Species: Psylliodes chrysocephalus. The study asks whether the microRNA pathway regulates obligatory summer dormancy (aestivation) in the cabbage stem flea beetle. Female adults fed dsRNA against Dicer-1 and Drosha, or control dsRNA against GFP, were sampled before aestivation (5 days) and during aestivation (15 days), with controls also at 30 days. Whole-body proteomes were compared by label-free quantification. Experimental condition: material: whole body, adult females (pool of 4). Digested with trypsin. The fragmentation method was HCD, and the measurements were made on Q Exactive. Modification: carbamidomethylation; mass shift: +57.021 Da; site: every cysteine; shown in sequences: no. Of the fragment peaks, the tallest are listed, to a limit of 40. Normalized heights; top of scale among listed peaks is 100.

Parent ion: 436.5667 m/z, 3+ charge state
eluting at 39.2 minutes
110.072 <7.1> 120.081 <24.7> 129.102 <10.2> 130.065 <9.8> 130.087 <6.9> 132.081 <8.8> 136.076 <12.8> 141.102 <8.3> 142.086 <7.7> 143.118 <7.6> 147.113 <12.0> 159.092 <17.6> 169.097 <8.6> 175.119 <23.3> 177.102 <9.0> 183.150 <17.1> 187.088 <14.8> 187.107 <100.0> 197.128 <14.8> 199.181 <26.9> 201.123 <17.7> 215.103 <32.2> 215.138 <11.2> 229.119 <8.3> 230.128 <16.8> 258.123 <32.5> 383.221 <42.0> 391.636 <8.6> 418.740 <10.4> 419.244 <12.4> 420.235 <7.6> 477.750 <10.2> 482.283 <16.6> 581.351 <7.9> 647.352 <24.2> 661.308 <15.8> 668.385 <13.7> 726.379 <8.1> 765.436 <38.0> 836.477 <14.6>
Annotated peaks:
110.072: imm(H)
141.102: internal AP-CO
159.092: imm(W)
169.097: internal AP
175.119: y1+
187.107: a2+
215.103: b2+
230.128: internal AW-CO
258.123: internal AW
383.221: y7++
418.740: y8++
482.283: y4+
581.351: y5+
668.385: y6+
765.436: y7+
836.477: y8+
Candidate: DVAWAPSVGLHR
Match confidence: very strong, 99%
Competing matches: -
Monoisotopic mass: 1306.6782 Da | Mass error: +0.0 ppm | Matched intensity: 56% | Cleavages seen: 7 of 11 | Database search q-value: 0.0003 | Protein match: Protein SEC13 homolog (PSYICH_LOCUS279, A0A9P0G2V7) | Protein positions: 214-225 | Neutral mass: 1306.678 Da